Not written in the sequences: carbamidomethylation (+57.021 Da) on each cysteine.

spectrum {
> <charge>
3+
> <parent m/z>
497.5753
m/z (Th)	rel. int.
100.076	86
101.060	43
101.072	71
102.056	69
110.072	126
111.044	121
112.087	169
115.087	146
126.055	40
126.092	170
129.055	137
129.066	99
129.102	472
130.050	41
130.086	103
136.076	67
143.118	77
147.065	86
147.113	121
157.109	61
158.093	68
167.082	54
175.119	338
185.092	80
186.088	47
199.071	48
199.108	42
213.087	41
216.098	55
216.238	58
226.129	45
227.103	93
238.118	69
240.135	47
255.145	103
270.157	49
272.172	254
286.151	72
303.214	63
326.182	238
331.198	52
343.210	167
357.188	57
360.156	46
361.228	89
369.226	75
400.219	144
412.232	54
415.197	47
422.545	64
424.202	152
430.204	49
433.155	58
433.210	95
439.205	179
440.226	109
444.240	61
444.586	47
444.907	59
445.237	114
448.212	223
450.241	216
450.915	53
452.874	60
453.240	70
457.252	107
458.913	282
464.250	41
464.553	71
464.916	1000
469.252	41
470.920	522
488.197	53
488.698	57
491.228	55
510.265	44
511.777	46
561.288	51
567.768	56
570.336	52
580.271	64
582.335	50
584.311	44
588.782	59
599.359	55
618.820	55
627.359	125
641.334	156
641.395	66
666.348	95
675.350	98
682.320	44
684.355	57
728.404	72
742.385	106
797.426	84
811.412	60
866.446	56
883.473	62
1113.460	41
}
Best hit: none found

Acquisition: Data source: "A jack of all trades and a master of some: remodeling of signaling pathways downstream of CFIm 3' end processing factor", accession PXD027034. The sample was taken from Homo sapiens. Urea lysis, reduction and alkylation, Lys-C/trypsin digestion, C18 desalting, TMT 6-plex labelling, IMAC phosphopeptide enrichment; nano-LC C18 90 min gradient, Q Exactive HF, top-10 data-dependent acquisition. Sample conditions: material: cultured cells (cell line). Data were collected on Q Exactive HF.